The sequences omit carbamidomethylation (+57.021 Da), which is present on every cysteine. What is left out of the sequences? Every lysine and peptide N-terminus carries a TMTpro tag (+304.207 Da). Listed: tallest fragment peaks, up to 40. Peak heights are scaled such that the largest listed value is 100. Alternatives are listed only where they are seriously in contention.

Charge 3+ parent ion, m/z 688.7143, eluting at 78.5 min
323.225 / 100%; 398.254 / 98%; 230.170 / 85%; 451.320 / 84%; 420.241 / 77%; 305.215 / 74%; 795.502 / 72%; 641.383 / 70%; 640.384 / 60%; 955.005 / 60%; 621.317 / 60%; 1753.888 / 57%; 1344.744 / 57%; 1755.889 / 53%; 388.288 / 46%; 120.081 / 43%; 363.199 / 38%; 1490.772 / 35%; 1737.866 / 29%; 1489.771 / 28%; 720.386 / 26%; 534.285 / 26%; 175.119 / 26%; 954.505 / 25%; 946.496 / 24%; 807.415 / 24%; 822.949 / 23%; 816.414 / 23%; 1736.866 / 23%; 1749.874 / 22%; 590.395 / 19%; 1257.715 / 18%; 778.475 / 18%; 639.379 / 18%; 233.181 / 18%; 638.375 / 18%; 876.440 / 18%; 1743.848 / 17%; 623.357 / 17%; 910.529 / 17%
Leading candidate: DNSVSSFLDSTRK
Estimated confidence: 0.99
Modifications: only the fixed ones | Calculated monoisotopic mass: 2063.1144 Da | Mass error: +3.2 ppm | Matched intensity: 46% | Bond coverage: 8 of 12 | From protein: Protein PML (Pml, Q60953) | Organism: Mus musculus | Measured neutral mass: 2063.121 Da | Order not shown by the fragments: S6-L8, S10-R12
Marked peaks: 451.320 [y1]; 795.502 [y4]; 398.254 [y4^2+]; 910.529 [y5]; 1257.715 [y8]; 1344.744 [y9]; 822.949 [y12^2+]; 420.241 [b1]; 534.285 [b2]; 621.317 [b3]; 720.386 [b4]; 807.415 [b5]; 590.395 [y2-17]; 778.475 [y4-17]; 876.440 [b6-18]; 120.081 [Imm-F]; 305.215 [cleaved tag]

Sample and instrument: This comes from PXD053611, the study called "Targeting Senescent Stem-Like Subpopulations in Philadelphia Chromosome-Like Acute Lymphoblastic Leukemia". The sample originates from Mus musculus. Recorded for this sample: run type: fraction series; material: leukemia cells from xenograft; health: CRLF2-rearranged Ph-like B-cell acute lymphoblastic leukemia; treatment: ruxolitinib in vivo; extract: TiO2 phosphopeptide enrichment; mixed channels: ruxolitinib 0, 3, 7, 28, 56 days in two xenograft models; fraction: 17. Enzymatic digestion was performed using trypsin. Spectra were acquired by HCD fragmentation; the instrument was Q Exactive HF.